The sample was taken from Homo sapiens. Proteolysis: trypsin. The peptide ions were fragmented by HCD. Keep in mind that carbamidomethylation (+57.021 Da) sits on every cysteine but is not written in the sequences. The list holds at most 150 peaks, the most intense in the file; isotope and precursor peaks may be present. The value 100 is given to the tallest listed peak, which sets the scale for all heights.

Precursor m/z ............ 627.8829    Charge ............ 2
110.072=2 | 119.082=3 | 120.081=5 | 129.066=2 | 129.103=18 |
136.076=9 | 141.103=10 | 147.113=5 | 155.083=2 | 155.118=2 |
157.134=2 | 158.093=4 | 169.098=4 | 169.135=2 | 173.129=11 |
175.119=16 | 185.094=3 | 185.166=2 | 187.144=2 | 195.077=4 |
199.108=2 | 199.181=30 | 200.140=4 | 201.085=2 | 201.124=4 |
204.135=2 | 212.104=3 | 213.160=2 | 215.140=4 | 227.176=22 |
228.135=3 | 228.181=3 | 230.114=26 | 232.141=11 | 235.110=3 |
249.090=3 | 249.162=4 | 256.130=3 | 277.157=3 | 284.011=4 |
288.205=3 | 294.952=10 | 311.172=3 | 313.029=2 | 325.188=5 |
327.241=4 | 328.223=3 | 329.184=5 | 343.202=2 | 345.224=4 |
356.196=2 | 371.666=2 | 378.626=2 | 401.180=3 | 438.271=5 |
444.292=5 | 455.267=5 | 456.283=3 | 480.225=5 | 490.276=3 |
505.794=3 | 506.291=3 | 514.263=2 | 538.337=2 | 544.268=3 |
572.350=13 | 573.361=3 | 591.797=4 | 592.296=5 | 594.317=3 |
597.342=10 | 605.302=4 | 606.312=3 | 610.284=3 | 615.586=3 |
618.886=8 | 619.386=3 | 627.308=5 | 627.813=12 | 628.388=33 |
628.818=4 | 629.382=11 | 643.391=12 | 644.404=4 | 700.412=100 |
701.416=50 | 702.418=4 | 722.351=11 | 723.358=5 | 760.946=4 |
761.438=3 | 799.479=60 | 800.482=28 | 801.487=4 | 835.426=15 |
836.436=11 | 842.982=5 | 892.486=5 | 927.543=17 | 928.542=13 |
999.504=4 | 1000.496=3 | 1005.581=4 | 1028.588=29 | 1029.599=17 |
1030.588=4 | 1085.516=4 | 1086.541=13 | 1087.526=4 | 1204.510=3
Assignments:
mz,ion
175.119,y1+
232.141,y2+
345.224,y3+
444.292,y4+
572.350,y5+
643.391,y6+
700.412,y7+
799.479,y8+
927.543,y9+
1028.588,y10+
227.176,b2+
328.223,b3+
456.283,b4+
158.093,y1-NH3+
505.794,y10-H2O++
438.271,b4-H2O+
199.181,a2+
129.066,internal GA
185.166,internal VL-CO
187.144,internal LT-CO
200.140,internal QV-CO
212.104,internal TQ-H2O
213.160,internal VL
215.140,internal LT
228.135,internal QV
230.114,internal TQ
311.172,internal TQV-H2O
329.184,internal TQV
356.196,internal QVGA
228.181,b2+ 13C
701.416,y7+ 13C
702.418,y7+ 13C2
800.482,y8+ 13C
801.487,y8+ 13C2
928.542,y9+ 13C
1029.599,y10+ 13C
Putative peptide: LLTQVGAQVLGR [0.99]
Modifications: none
Theoretical neutral mass: 1253.7456 Da
Precursor mass error: +4.5 ppm
Intensity explained: 58%
Bonds covered: 10 of 11
Organism: Homo sapiens
Neutral mass: 1253.751 Da
Residues whose order the peaks leave open: none